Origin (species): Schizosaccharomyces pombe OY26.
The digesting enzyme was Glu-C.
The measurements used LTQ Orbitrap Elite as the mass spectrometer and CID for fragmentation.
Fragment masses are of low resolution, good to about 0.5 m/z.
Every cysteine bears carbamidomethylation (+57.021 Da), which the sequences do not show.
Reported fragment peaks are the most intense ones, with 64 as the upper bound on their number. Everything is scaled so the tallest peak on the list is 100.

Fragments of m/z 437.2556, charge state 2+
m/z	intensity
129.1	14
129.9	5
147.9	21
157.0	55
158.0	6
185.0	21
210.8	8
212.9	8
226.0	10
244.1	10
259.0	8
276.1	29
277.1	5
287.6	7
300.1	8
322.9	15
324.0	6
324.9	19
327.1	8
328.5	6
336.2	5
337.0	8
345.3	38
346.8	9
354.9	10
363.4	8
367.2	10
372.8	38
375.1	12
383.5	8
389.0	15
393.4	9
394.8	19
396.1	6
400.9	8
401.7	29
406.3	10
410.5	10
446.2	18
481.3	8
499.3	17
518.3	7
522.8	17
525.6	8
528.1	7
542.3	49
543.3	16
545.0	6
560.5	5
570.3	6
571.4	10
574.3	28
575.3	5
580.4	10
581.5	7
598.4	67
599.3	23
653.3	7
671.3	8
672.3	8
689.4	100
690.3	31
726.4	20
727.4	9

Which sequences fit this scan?
AIDKAVKE
Est. probability: 99%

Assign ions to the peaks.
147.9 -> y1, 157.0 -> a2, 185.0 -> b2, 259.0 -> y2-NH3, 276.1 -> y2, 287.6 -> y5^2, 300.1 -> b3, 345.3 -> y6^2, 375.1 -> y3, 401.7 -> y7^2, 446.2 -> y4, 481.3 -> b5-H2O, 499.3 -> b5, 570.3 -> a6, 574.3 -> y5, 575.3 -> y5 M+1, 598.4 -> b6, 599.3 -> b6 M+1, 671.3 -> y6-H2O, 672.3 -> y6-NH3, 689.4 -> y6, 690.3 -> y6 M+1, 726.4 -> b7, 727.4 -> b7 M+1

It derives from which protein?
Probable heat shock protein ssa1 (ssa1, Q10265), residues 567 to 574.

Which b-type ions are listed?
b2, b3, b5, b6 and b7.